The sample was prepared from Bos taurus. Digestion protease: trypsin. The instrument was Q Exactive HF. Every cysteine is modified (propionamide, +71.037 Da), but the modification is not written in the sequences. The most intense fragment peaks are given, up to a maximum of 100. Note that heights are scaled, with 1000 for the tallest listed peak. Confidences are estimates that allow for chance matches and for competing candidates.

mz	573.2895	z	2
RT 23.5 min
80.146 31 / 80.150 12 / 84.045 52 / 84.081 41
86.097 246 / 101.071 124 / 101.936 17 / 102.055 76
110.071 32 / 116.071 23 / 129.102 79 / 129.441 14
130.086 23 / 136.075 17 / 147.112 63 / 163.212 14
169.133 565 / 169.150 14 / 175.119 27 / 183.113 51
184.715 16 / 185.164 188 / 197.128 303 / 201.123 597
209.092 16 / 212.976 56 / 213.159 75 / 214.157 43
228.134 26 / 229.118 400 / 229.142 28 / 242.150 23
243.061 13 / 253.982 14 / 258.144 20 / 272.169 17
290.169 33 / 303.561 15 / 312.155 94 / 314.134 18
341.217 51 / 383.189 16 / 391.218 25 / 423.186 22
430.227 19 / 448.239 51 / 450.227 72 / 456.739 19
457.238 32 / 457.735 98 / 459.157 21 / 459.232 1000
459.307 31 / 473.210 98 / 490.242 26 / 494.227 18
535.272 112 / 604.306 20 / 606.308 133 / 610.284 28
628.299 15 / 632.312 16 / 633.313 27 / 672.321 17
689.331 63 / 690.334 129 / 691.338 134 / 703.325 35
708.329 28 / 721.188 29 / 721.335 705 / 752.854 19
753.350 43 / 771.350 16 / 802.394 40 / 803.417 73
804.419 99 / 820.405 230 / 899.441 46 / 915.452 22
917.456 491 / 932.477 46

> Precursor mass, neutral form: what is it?
Result 1144.564 Da; calc: (m/z − 1.00728) × 2.

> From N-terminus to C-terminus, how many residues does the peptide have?
The peptide has 11 residues.

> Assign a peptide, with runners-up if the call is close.
VEPVDASGTE[Methyl]K - 85%

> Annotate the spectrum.
imm E-18 84.045
imm K-17 84.081
imm E 102.055
y1-18 129.102
y1-17 130.086
y1 147.112
int. PV-28 169.133
int. PV 197.128
a2 201.123
b2 229.118
y2 290.169
int. PVD 312.155
int. PVDA 383.189
y3 391.218
y4-18 430.227
y4 448.239
y9-18(2+) 450.227
y9(2+) 459.232
y5 535.272
y6 606.308
y7-18 703.325
y7 721.335
y8-18 802.394
y8 820.405
y9-18 899.441
y9 917.456

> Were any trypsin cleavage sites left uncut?
The peptide contains none.

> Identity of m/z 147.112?
The annotation at m/z 147.112 is y1, which stands for the last residue (K), charge 1+.

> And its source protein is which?
4-trimethylaminobutyraldehyde dehydrogenase (ALDH9A1, Q2KJH9), residues 20 to 30.